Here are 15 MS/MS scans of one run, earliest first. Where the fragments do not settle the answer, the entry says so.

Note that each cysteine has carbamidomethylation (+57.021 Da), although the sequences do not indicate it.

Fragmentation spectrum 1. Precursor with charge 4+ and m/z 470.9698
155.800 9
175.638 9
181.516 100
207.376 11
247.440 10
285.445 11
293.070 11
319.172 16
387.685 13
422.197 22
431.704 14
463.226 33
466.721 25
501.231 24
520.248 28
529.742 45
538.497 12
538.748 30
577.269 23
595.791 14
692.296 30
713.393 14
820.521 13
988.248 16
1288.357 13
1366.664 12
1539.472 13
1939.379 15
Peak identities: 319.172 (y3), 387.685 (b9^2), 422.197 (b10-H2O^2), 431.704 (y10^2), 463.226 (y5), 466.721 (b11^2), 501.231 (b12-H2O^2), 520.248 (y6), 529.742 (b13-H2O^2), 538.748 (b13^2), 577.269 (y7), 692.296 (y8)
First choice: GLHAHGSGGSASGLDGGGSGSR
Confidence in the match: good
Bonds covered: 9 of 21 | Protein match: Uncharacterized protein (CHLRE_11g467611v5, A0A2K3D7F6)

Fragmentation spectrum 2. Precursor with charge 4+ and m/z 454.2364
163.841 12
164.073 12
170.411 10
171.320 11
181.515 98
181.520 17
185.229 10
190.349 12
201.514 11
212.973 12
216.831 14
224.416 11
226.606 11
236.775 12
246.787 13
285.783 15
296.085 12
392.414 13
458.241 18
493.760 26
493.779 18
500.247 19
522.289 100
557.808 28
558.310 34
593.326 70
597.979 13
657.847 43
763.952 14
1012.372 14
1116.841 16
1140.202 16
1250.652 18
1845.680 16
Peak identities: 493.779 (y10^2), 500.247 (b6), 522.289 (y11^2), 557.808 (y12^2), 558.310 (y12^2 M+1), 593.326 (y13^2), 657.847 (y14^2)
First choice: ASGANVEAAGGAGSRAPSRK
Confidence in the match: good
Bonds covered: 5 of 19 | Protein match: Uncharacterized protein (CHLRE_15g639100v5, A0A2K3CWR1)

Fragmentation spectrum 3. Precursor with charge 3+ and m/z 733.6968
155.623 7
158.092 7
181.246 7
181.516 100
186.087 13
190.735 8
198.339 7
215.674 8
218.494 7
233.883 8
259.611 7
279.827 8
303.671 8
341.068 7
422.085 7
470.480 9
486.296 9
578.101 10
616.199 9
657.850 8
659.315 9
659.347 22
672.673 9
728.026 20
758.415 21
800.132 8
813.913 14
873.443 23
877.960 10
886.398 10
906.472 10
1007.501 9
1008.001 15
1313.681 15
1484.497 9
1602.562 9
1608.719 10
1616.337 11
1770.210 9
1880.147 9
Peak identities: 158.092 (a2), 186.087 (b2), 659.347 (y6), 728.026 (parent-NH3^3), 758.415 (y7), 813.913 (y16^2), 873.443 (y8), 877.960 (y17^2), 886.398 (b10), 906.472 (y18^2), 1007.501 (y20^2), 1008.001 (y20^2 M+1), 1313.681 (y12)
First choice: NADSGKNGAAPTNKDVGNAIER
Confidence in the match: good
Bonds covered: 8 of 21 | Protein match: Uncharacterized protein (CHLRE_14g632350v5, A0A2K3CYS9)

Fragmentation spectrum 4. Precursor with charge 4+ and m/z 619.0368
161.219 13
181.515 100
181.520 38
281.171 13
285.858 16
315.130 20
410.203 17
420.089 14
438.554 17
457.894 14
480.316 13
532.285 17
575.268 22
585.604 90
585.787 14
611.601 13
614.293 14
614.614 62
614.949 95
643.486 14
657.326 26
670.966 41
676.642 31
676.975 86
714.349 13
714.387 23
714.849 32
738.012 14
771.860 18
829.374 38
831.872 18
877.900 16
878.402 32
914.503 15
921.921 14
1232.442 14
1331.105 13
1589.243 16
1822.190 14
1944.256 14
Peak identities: 315.130 (b4-H2O), 438.554 (y15^3), 585.604 (y20^3), 614.293 (b6-H2O), 614.614 (y21^3), 614.949 (y21^3 M+1), 657.326 (y15^2), 676.642 (y22^3), 714.349 (y17^2), 714.387 (y8), 771.860 (y18^2), 829.374 (y19^2), 877.900 (y20^2), 878.402 (y20^2 M+1)
First choice: ASSSLWSPDDGGPGGHGGHGPASAGVR
Confidence in the match: good
Bonds covered: 8 of 26 | Protein match: Protein kinase domain-containing protein (CHLRE_06g278230v5, A0A2K3DP88)

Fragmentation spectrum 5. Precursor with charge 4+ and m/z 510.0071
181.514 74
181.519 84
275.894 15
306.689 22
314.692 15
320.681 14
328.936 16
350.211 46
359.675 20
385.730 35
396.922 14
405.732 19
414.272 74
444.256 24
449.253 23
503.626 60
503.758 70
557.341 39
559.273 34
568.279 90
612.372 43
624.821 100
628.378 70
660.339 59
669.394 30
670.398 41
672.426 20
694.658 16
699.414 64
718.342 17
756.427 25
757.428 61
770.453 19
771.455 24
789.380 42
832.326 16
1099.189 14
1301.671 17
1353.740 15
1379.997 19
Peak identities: 359.675 (b6^2), 503.758 (y8^2), 559.273 (y9-H2O^2), 568.279 (y9^2), 624.821 (y10^2), 660.339 (y11^2), 718.342 (b6), 789.380 (b7), 1301.671 (y11-H2O)
First choice: LKEM[Oxidation]EAALEAERAEFQR
Confidence in the match: good
Bonds covered: 4 of 16 | Protein match: WW domain-containing protein (CHLRE_06g278234v5, A0A2K3DP80)
Likely co-fragmented peptide: RSSILAAASGPTPGLK, charge 3, m/z 509.30; its peaks: 414.272 (y4), 444.256 (b4), 557.341 (b5), 612.372 (y6), 628.378 (b6), 669.394 (y7), 699.414 (b7), 756.427 (y8), 770.453 (b8)

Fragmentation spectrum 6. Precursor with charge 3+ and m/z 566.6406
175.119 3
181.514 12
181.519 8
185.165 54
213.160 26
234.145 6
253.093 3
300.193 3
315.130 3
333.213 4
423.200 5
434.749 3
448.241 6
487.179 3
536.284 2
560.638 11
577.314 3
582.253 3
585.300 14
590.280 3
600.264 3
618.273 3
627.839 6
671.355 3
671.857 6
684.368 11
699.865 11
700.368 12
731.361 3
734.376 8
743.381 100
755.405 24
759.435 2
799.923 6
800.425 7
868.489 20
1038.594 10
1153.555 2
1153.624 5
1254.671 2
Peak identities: 185.165 (a2), 213.160 (b2), 234.145 (y2), 253.093 (HD internal), 300.193 (b3), 333.213 (y3), 423.200 (AVHD internal), 434.749 (y8^2), 448.241 (y4), 560.638 (parent-H2O^3), 577.314 (y11^2), 585.300 (y5), 627.839 (y12^2), 671.355 (y13^2), 684.368 (y6), 699.865 (y14^2), 700.368 (y14^2 M+1), 734.376 (y15-H2O^2), 743.381 (y15^2), 755.405 (y7), 799.923 (y16^2), 800.425 (y16^2 M+1), 868.489 (y8), 1038.594 (y10), 1153.624 (y11), 1254.671 (y12)
First choice: VLSGSTDGLIAVHDVSK
Confidence in the match: firm
Bonds covered: 14 of 16 | Protein match: Uncharacterized protein (CHLRE_03g178050v5, A0A2K3DXJ1)

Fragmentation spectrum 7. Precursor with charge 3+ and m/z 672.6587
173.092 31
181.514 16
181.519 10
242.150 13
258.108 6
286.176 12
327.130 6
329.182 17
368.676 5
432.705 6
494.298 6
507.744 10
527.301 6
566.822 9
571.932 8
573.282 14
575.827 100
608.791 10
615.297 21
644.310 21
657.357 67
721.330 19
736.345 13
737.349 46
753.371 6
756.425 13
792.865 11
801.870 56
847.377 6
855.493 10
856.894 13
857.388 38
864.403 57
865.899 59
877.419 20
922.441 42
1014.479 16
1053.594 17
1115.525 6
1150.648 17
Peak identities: 173.092 (b2), 242.150 (IQ internal), 258.108 (QE internal), 286.176 (b3), 507.744 (y11^2), 608.791 (y13^2), 615.297 (y18^3), 644.310 (y14^2), 721.330 (y8), 737.349 (y15^2), 792.865 (y16-H2O^2), 801.870 (y16^2), 856.894 (y17-H2O^2), 857.388 (y17-NH3^2), 865.899 (y17^2), 877.419 (y10), 922.441 (y18^2), 1014.479 (y11), 1115.525 (y12)
First choice: TAIQEWATTHGVSMNAGGGK
Confidence in the match: firm
Bonds covered: 10 of 19 | Protein match: RING-type E3 ubiquitin transferase (CHLRE_03g178550v5, A8IDM5)

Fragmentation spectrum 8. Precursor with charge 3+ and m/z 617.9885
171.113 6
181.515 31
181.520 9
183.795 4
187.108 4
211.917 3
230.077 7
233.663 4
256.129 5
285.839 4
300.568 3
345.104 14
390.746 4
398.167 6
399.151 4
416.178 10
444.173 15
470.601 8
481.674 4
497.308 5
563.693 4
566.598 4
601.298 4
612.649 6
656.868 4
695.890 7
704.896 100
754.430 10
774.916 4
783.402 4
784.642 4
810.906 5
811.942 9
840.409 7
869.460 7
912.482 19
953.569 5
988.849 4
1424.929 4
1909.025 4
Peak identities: 230.077 (b3), 256.129 (PGT internal), 345.104 (b4), 416.178 (a5), 444.173 (b5), 497.308 (PGTIK internal), 695.890 (y13-H2O^2), 704.896 (y13^2), 754.430 (y14^2), 811.942 (y15^2), 869.460 (y16^2), 912.482 (y8)
First choice: GGDDVPGTIKPTYAGYLK
Confidence in the match: good
Bonds covered: 5 of 17 | Protein match: Carboxypeptidase (CHLRE_01g011300v5, A0A2K3E5K9)

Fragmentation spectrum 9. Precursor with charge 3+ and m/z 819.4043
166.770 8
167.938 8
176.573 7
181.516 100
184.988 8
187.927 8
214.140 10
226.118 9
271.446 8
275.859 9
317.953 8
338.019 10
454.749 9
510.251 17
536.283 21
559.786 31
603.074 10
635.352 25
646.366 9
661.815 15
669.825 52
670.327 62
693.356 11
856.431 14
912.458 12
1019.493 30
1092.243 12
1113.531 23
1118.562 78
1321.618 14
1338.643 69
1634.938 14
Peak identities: 226.118 (PQ internal), 510.251 (b8^2), 536.283 (y4), 559.786 (b9^2), 635.352 (y5), 669.825 (y11^2), 670.327 (y11^2 M+1), 856.431 (b7), 912.458 (y7), 1019.493 (b8), 1113.531 (y9), 1118.562 (b9), 1321.618 (y11-NH3), 1338.643 (y11)
First choice: KHYGLEQYVPQSNNYVVFDR
Confidence in the match: good
Bonds covered: 7 of 19 | Protein match: Alpha-tubulin N-acetyltransferase (CHLRE_07g345150v5, A0A2K3DKX5)

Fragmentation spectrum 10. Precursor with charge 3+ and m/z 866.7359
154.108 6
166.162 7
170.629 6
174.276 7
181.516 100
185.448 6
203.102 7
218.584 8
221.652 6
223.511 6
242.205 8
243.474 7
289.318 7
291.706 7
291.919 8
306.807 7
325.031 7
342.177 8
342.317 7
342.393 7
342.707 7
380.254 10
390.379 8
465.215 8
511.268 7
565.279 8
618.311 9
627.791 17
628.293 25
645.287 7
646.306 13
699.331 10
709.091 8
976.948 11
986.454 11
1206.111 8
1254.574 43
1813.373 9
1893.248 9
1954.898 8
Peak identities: 203.102 (b2), 618.311 (a7), 627.791 (y11^2), 628.293 (b7-H2O), 646.306 (b7), 976.948 (y18^2), 986.454 (y8), 1254.574 (y11)
First choice: TTTGDAVPDAVTSQPGNTFDVDAYR
Confidence in the match: tentative

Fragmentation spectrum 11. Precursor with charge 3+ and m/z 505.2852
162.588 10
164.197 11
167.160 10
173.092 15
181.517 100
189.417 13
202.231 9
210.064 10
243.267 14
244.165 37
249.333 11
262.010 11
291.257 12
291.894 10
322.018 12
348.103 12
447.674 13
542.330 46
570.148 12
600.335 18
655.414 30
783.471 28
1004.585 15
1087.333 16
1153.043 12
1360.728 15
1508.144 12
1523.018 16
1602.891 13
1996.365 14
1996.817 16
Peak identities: 173.092 (b2), 244.165 (y2), 542.330 (y5), 600.335 (b7), 655.414 (y6), 783.471 (y7)
First choice: TALGSGLMQLGLQPK
Confidence in the match: good
Bonds covered: 6 of 14

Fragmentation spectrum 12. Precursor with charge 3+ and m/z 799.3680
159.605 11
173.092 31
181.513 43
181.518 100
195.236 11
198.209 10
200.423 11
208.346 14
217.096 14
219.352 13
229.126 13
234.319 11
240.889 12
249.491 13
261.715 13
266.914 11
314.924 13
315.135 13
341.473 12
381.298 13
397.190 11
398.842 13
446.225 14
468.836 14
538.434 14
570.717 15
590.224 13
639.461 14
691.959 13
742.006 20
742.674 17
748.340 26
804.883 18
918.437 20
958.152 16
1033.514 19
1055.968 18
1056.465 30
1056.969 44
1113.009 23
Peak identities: 173.092 (b2), 446.225 (y4), 742.006 (y18^3), 918.437 (y15^2), 1033.514 (y8), 1055.968 (y17^2), 1056.465 (y17^2 M+1), 1056.969 (y17^2 M+2)
First choice: TAIDCDLLSDCVWCIKPDSK
Confidence in the match: good
Bonds covered: 5 of 19 | Protein match: Uncharacterized protein (CHLRE_02g087250v5, A8I8R3)

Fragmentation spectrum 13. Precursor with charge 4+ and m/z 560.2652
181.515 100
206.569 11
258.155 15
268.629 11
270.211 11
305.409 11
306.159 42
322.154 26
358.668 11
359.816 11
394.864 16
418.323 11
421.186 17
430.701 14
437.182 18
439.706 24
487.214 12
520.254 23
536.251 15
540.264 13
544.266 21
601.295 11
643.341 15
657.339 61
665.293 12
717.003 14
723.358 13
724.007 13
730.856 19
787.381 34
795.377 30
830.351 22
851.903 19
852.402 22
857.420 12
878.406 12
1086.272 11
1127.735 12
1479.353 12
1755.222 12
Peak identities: 258.155 (y2-CH4SO), 268.629 (y4^2), 322.154 (y2), 437.182 (y3), 487.214 (b5), 536.251 (y4), 544.266 (parent-CH4SO^4), 601.295 (b16^3), 657.339 (b12^2), 665.293 (y5), 787.381 (b14^2), 830.351 (b8), 851.903 (b15^2), 852.402 (b15^2 M+1)
First choice: AGDKDIDDIRTLMEEVDM[Oxidation]R
Confidence in the match: good
Bonds covered: 7 of 18 | Protein match: Cilia- and flagella-associated protein 263 (CHLRE_17g717150v5, A0A2K3CQ22)

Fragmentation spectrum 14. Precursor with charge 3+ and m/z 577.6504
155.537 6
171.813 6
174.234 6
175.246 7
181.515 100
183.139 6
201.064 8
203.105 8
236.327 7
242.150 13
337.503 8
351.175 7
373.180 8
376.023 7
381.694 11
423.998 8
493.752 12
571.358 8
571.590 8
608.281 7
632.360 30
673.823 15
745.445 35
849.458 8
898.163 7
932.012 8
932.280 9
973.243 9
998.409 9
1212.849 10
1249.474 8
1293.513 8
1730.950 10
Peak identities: 242.150 (b2), 632.360 (y6), 745.445 (y7)
First choice: LQLQDM[Oxidation]QLLGLDLSK
Confidence in the match: tentative

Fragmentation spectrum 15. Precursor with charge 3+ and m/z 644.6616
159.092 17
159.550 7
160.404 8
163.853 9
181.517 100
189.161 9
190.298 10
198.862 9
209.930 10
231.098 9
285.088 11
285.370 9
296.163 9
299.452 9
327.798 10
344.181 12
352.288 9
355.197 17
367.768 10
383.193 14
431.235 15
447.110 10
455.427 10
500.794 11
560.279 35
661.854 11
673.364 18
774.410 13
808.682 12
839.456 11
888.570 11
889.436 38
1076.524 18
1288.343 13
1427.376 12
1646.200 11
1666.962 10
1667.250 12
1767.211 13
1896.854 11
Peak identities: 159.092 (imm. W), 344.181 (ITE internal), 383.193 (b4-H2O), 431.235 (y3), 560.279 (y4), 673.364 (y5), 774.410 (y6), 839.456 (b8-H2O), 889.436 (y7)
First choice: ESAIITELWDTLEQQR
Confidence in the match: good
Bonds covered: 5 of 15 | Protein match: Uncharacterized protein (CHLRE_11g467580v5, A0A2K3D7D0)

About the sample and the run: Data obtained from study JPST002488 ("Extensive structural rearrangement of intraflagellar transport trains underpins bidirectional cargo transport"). Sample: Chlamydomonas reinhardtii. Deciliated cilia cross-linked in situ with 1 mM DSSO, acetone precipitated, reduced, alkylated, digested with trypsin/LysC, C18 desalted, fractionated by Superdex 30 size exclusion chromatography; Orbitrap Eclipse LC-MS with FAIMS at several compensation voltages. Recorded for this sample: strain: CC-4422 (dhc1b-3, mt+); genotype: dhc1b-3 temperature-sensitive dynein-2 heavy chain mutant; material: cilia; treatment: 34 °C for 10 hours, in situ DSSO cross-linking; medium: Tris-acetate-phosphate (TAP); extract: DSSO cross-linked peptides, size exclusion chromatography fraction; fraction: SEC C4. Proteins were proteolysed with trypsin. Data were collected on Orbitrap Eclipse.